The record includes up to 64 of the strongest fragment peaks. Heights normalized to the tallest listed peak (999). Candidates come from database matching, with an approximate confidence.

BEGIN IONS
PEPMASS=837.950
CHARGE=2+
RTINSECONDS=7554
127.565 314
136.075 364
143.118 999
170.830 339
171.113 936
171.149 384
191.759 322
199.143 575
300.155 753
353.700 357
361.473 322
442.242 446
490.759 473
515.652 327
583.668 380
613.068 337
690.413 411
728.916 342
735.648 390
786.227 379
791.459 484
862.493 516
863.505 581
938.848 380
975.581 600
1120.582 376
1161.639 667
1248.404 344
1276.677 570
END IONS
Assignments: 690.413: y6; 791.459: y7 +T; 862.493: y8 +A; 975.581: y9 +L; 1161.639: y11 +GE; 1276.677: y12 +D; 171.113: b2 +AV; 300.155: b3 +E; 143.118: a2
Peptide: AVEVDGELATILTSTR - high, 99%
Chemical formula: C71H123N19O27
Calculated monoisotopic mass: 1673.8836 Da
Explained intensity: 43%
Bond coverage: 8 of 15
Protein match: Arsenite methyltransferase (AS3MT, A0A671TWS0)
Protein positions: 341-356
Protein's organism: Sparus aurata
Neutral mass: 1673.885 Da
Residues the ladder does not order: A1-V2, G6-E7, I11-R16

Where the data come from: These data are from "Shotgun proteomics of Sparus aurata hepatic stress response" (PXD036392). The sample originates from Sparus aurata. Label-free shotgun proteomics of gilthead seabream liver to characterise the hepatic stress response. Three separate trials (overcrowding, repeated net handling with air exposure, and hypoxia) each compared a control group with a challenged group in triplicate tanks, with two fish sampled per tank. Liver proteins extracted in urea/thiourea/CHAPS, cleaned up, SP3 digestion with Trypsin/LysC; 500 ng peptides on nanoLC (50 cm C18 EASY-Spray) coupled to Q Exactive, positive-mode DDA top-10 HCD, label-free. Protease: trypsin. Spectra were acquired on Q Exactive.